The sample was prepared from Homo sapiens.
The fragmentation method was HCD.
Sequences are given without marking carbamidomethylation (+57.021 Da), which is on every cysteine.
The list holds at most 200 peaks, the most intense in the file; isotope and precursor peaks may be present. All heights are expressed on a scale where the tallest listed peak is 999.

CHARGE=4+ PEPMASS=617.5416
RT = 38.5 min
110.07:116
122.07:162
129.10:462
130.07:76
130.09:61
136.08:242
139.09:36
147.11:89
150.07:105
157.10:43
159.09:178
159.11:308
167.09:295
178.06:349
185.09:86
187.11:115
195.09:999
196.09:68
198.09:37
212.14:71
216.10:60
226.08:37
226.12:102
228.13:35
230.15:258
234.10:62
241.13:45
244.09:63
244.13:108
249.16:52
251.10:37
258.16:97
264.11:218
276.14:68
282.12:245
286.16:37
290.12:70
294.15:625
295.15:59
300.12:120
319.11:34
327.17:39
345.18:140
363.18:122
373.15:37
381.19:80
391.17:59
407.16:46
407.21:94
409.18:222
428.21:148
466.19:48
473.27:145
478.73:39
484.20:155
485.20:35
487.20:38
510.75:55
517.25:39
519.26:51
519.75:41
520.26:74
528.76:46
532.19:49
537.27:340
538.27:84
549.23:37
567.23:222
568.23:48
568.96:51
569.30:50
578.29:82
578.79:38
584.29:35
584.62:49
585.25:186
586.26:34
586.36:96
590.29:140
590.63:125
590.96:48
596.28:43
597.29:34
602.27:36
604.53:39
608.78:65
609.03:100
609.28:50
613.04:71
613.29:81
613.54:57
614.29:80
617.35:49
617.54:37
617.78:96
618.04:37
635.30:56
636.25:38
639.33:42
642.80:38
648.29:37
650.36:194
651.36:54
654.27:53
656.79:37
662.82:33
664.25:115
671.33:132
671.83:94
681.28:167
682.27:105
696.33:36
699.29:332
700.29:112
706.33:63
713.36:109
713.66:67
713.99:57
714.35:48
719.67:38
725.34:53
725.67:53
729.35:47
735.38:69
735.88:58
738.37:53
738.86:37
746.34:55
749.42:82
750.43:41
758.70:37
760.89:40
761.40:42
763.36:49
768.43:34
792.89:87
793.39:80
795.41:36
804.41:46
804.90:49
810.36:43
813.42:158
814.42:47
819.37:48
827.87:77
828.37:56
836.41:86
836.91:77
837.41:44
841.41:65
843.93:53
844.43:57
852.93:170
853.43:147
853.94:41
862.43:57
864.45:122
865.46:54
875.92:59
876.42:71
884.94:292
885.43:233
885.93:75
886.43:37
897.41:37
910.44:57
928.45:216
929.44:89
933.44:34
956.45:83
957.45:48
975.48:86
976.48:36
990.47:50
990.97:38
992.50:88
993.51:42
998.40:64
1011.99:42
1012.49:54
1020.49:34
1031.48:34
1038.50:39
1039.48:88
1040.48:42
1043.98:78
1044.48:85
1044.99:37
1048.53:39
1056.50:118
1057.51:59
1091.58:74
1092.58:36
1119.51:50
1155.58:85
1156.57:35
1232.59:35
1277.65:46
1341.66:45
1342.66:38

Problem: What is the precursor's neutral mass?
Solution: Take the m/z, subtract 1.00728, multiply what remains by 4, and you get 2466.137 Da.

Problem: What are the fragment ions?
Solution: 147.11: y1 +K, 294.15: y2 +M(+15.99), 409.18: y3 +D, 537.27: y4 +K, 650.36: y5 +I, 813.42: y6 +Y, 407.21: y6^2, 928.45: y7 +D, 1056.50: y8 +Q, 528.76: y8^2, 1155.58: y9 +V, 578.29: y9^2, 1341.66: y10 +W, 671.33: y10^2, 735.38: y11^2 +K, 792.89: y12^2 +D, 836.41: y13^2 +S, 884.94: y14^2 +P, 590.29: y14^3, 484.20: b4, 585.25: b5 +T, 699.29: b6 +N, 998.40: b9 +PSD, 656.79: b11^2 +KW, 706.33: b12^2 +V, 827.87: b14^2 +QD, 725.34: b18^3, 129.10: y1-H2O, 130.09: y1-NH3, 230.15: y2-CH4SO, 276.14: y2-H2O, 345.18: y3-CH4SO, 391.17: y3-H2O, 473.27: y4-CH4SO, 519.26: y4-H2O, 586.36: y5-CH4SO, 749.42: y6-CH4SO, 795.41: y6-H2O, 864.45: y7-CH4SO, 910.44: y7-H2O, 992.50: y8-CH4SO, 1038.50: y8-H2O, 1039.48: y8-NH3, 519.75: y8-H2O^2, 1091.58: y9-CH4SO, 1277.65: y10-CH4SO, 662.82: y10-NH3^2, 760.89: y12-CH4SO^2, 804.41: y13-CH4SO^2, 852.93: y14-CH4SO^2, 875.92: y14-H2O^2, 876.42: y14-NH3^2, 933.44: y15-NH3^2, 466.19: b4-H2O, 567.23: b5-H2O, 681.28: b6-H2O, 613.04: parent-H2O^4, 613.29: parent-NH3^4, 617.54: parent^4, 157.10: internal PS-CO, 159.11: internal SV-CO, 185.09: internal PS, 187.11: internal SV, 198.09: internal TN-H2O, 216.10: internal TN, 228.13: internal VQ, 244.09: internal QD, 244.13: internal DK, 258.16: internal WV-CO, 286.16: internal WV, 300.12: internal PSD, 407.16: internal QDY, 428.21: internal PSDK, 614.29: internal PSDKW, 713.36: internal PSDKWV, 110.07: immonium H, 136.08: immonium Y, 159.09: immonium W, 295.15: y2 iso1, 485.20: b4 iso1, 538.27: y4 iso1, 568.23: b5-H2O iso1, 578.79: y9^2 iso1, 590.63: y14^3 iso1, 590.96: y14^3 iso2, 613.54: parent-NH3^4 iso1, 651.36: y5 iso1, 671.83: y10^2 iso1, 700.29: b6 iso1, 725.67: b18^3 iso1, 735.88: y11^2 iso1, 750.43: y6-CH4SO iso1, 761.40: y12-CH4SO^2 iso1, 793.39: y12^2 iso1, 814.42: y6 iso1, 828.37: b14^2 iso1, 836.91: y13^2 iso1, 837.41: y13^2 iso2, 853.43: y14-CH4SO^2 iso1, 853.94: y14-CH4SO^2 iso2, 865.46: y7-CH4SO iso1, 885.43: y14^2 iso1, 885.93: y14^2 iso2, 886.43: y14^2 iso3, 929.44: y7 iso1, 993.51: y8-CH4SO iso1, 1040.48: y8-NH3 iso1, 1057.51: y8 iso1, 1092.58: y9-CH4SO iso1, 1156.57: y9 iso1, 1342.66: y10 iso1

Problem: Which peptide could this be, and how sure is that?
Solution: HSVCTNPSDKWVQDYIKDM(+15.99)K (very high)

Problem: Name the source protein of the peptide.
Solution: C-C motif chemokine 14 (CCL14, Q16627), residues 72 to 91.

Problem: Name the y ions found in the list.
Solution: y1, y2, y3, y4, y5, y6, y7, y8, y9, y10, y11, y12, y13 and y14.

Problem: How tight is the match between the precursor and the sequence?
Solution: m/z (calc) = 617.5400; error = +2.6 ppm.